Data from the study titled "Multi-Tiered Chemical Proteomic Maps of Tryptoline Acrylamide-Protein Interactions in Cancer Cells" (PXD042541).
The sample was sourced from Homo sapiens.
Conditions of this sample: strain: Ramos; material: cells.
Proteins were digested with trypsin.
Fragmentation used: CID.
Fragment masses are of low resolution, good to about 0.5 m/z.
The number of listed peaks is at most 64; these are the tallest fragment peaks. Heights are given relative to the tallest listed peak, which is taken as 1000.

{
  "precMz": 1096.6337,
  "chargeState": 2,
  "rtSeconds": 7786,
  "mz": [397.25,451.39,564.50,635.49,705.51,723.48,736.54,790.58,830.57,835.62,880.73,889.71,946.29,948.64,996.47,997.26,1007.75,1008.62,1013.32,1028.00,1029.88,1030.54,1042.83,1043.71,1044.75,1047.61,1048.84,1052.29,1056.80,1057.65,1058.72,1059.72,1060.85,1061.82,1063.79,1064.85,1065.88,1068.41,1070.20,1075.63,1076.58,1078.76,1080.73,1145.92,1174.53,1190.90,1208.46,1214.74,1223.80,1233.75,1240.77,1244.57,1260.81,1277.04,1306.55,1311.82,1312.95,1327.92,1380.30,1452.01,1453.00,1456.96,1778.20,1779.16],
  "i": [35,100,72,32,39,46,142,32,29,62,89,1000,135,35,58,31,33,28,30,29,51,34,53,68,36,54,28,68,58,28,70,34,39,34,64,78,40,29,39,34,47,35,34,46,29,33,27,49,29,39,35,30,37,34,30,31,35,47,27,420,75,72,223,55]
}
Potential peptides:
1) TVTIPTQPYQDIVTALK[+304.2071], very high
PTMs: a TMTpro tag on K17 | Molecular formula: C94[13C]7H167N21[15N]2O30 | Calculated mass: 2191.2425 Da | Precursor error: +4.7 ppm | Bonds covered: 11 of 16 | Species: Homo sapiens | Measured neutral mass: 2191.253 Da
Assignments:
b4-H2O	397.25
y1	451.39
y2	564.50
y3	635.49
b7-H2O	723.48
y4	736.54
y11(2+)	790.58
y5	835.62
y13-H2O(2+)	880.73
y13(2+)	889.71
y14(2+)	946.29
y6	948.64
y7	1063.79
b11	1244.57
y10	1452.01
y10 M+1	1453.00
b13	1456.96
y13	1778.20
y13 M+1	1779.16